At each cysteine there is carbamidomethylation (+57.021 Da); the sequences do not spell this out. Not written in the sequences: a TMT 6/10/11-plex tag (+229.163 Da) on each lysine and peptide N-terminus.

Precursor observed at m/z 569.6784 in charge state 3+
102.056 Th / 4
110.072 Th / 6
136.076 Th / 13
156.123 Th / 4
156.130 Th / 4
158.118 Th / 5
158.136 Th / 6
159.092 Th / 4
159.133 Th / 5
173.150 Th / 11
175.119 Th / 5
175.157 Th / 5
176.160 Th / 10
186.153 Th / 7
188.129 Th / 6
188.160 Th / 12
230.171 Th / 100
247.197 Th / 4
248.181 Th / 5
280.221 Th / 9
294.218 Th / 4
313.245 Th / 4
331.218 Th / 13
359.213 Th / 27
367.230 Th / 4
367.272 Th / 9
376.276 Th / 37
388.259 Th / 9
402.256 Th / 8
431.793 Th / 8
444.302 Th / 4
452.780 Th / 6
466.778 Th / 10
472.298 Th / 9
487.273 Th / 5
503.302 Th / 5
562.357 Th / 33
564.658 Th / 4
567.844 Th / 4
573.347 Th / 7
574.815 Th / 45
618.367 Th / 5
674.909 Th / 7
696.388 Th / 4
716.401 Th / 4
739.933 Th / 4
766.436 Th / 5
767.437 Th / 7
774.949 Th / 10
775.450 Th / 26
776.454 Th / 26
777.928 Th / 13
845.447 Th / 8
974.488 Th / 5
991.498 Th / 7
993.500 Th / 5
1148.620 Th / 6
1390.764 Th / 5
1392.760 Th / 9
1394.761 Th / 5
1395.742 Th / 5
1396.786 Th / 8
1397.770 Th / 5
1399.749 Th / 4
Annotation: intact tag at 230.171, y1 at 376.276, b1 at 359.213, a1 at 331.218, y2^2 at 367.272, b2 at 472.298, b5 at 845.447, y3^2 at 431.793, b3 at 573.347, y7^2 at 674.909, y6^2 at 618.367, b6 at 974.488, a2 at 444.302, b4 at 716.401, Imm-E at 102.056, y5^2 at 567.844
Match: ELTE[+14.0157]EEKK [favoured, 80%]; alternatively ELTEE[+14.0157]EKK [outside chance, 10%]
The fragments leave the site open.
Precursor neutral mass: 1706.013 Da

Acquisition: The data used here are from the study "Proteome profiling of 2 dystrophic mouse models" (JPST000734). Species sampled: Mus musculus. The sample: strain: C57BL/6 background; material: tibialis anterior muscle; health: mixed: healthy and Duchenne muscular dystrophy models; time: 80 weeks of age; multiplexed genotypes: wild type, mdx, mdx52 (3 mice each); fraction: IEF fraction 66. Peptides were produced with trypsin as the protease. Peptides were fragmented with HCD and the spectra were recorded on Q Exactive.